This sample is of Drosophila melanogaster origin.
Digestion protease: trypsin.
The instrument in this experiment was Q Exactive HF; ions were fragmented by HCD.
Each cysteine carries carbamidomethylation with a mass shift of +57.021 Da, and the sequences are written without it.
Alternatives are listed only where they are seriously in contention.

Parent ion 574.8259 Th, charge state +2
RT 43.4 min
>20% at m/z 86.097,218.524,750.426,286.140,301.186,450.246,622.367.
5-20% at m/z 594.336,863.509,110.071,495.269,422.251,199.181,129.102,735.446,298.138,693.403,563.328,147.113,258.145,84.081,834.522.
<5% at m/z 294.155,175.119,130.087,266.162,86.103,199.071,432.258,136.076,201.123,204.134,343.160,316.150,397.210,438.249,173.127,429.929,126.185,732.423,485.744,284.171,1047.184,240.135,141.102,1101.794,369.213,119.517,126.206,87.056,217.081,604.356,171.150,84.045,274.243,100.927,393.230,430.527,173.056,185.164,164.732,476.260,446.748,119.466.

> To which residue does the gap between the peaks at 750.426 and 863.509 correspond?
Here the gap is 113.083, a match for leucine or isoleucine (L/I) with its residue mass of 113.084.

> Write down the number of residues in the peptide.
The peptide has 12 residues.

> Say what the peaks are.
y1 +K at 147.113; y2 +G at 204.134; y3 +P at 301.186; y4 +H at 438.249; y5 +G at 495.269; y6 +V at 594.336; y7 +V at 693.403; y8 +G at 750.426; y9 +I at 863.509; y9 2+ at 432.258; b2 +GD at 173.056; b3 +I at 286.140; y1-H2O at 129.102; y1-NH3 at 130.087; a3 at 258.145; internal VGH at 294.155; immonium K-NH3 at 84.081; immonium L/I at 86.097; immonium H at 110.071

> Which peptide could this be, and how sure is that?
GDIIGVVGHPGK (99%)

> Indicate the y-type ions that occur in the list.
y1, y2, y3, y4, y5, y6, y7, y8 and y9.

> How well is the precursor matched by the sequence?
Error in ppm: +2.0 (calculated m/z 574.8248).

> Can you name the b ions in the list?
b2 and b3.

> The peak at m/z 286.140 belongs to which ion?
At m/z 286.140: b3, corresponding to the first 3 residues (GDI), charge 1+.